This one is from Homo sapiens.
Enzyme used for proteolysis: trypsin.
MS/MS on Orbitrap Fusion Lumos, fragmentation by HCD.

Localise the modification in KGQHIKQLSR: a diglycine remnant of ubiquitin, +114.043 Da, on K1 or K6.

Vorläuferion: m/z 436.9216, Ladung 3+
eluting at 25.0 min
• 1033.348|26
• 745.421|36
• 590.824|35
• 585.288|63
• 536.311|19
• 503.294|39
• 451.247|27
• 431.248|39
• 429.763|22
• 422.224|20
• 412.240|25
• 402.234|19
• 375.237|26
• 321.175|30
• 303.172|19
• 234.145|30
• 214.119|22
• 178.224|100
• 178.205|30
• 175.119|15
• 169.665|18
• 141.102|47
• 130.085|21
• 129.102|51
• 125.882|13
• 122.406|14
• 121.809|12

K6 bears the modification, and the peptide is KGQHIK(gg)QLSR. Ion(s) b4 at 451.247, y9^2+ at 590.824 and y5 at 745.421: match for K6, no match for K1.

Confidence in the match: 0.99
Fragment ions: y1 = 175.119, y3 = 375.237, y4 = 503.294, y5 = 745.421, y6^2+ = 429.763, y9^2+ = 590.824, b4 = 451.247, parent-NH3^3+ = 431.248